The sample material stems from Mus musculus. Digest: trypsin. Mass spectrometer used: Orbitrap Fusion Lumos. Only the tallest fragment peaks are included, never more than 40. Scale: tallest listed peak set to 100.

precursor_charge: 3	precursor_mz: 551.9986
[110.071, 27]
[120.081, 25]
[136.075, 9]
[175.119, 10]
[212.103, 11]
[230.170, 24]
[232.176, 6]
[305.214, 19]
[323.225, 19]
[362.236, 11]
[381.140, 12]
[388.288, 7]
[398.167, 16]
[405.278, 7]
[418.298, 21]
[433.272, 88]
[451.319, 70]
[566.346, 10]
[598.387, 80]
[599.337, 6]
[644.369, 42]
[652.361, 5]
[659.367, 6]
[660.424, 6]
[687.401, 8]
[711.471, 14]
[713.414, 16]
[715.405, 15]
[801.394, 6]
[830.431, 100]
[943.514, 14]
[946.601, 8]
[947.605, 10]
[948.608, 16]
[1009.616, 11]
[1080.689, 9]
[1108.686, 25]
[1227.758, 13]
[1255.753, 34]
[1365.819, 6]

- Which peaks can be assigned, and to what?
  830.431 b6, 433.272 b2, 598.387 y2, 451.319 y1, 644.369 b4, 120.081 imm. F, 305.214 intact tag, 398.167 internal PNAD, 715.405 b5, 711.471 y3, 943.514 b7, 362.236 b1, 212.103 internal PN, 405.278 a2

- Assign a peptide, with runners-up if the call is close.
  [TMTpro]-GAPNADLIFK[TMTpro]
Assignment confidence: 0.99
Other possibilities: nothing close

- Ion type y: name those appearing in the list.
  y1, y2 and y3.

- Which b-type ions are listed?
  b1, b2, b4, b5, b6 and b7.

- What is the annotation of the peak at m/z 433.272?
  The ion b2 accounts for m/z 433.272: the first 2 residues (GA), charge 1+.